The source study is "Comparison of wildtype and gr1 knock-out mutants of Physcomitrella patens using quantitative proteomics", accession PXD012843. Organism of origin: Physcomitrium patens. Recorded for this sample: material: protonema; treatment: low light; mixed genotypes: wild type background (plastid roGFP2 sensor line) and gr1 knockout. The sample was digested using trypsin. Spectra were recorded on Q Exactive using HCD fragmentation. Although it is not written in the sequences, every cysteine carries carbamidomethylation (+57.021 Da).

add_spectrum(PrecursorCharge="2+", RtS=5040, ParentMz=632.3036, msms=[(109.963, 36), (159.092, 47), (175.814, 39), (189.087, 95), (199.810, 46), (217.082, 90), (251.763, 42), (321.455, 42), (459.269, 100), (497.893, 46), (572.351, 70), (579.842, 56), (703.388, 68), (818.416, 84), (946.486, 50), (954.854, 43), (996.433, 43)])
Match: SETQDMIGQVR
Probability correct: 99%
Next best: -
Mods: none
Elemental formula: C50H86N16O20S
Matched intensity: 56%
Bond coverage: 6 of 10
Protein: Uncharacterized protein (LOC112286755, A0A2K1K4M2)
Protein's organism: Physcomitrium patens
Measured neutral mass: 1262.593 Da
Residues whose order the peaks leave open: S1-E2, G8-R11
Marked peaks: {"y4": 459.269, "y5": 572.351, "y6": 703.388, "y7": 818.416, "y8": 946.486, "b2": 217.082, "a2": 189.087}